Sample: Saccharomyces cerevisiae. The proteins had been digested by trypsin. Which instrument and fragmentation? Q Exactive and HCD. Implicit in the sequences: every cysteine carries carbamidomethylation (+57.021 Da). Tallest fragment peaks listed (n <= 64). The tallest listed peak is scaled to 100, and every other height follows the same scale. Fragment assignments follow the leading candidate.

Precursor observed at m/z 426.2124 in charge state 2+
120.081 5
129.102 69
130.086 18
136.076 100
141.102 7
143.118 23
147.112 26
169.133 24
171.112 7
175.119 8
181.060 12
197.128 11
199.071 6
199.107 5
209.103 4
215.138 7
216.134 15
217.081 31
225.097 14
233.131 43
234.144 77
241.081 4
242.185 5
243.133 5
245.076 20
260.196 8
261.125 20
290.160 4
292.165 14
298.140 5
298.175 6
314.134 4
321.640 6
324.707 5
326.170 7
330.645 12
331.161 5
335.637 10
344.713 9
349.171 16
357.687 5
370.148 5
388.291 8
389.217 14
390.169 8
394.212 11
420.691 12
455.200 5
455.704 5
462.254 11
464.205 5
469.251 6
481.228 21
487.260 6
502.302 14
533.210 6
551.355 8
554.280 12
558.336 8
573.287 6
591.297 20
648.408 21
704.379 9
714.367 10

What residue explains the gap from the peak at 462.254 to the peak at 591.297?
For a gap of 129.043, the match is glutamate (E), with residue mass 129.043.

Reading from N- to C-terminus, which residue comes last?
Lysine, written K.

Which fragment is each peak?
y1 +K = 147.112; y2 +S = 234.144; y3 +D = 349.171; y4 +I = 462.254; y5 +E = 591.297; y6 +L = 704.379; b2 +M(ox)L = 261.125; b3 +E = 390.169; y1-H2O = 129.102; y1-NH3 = 130.086; y2-H2O = 216.134; y3-H2O = 331.161; y5-H2O = 573.287; b2-CH4SO = 197.128; b3-CH4SO = 326.170; b5-CH4SO = 554.280; a2 = 233.131; p-CH4SO(2+) = 394.212

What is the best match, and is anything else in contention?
{"M(ox)LEIDSK": 0.99}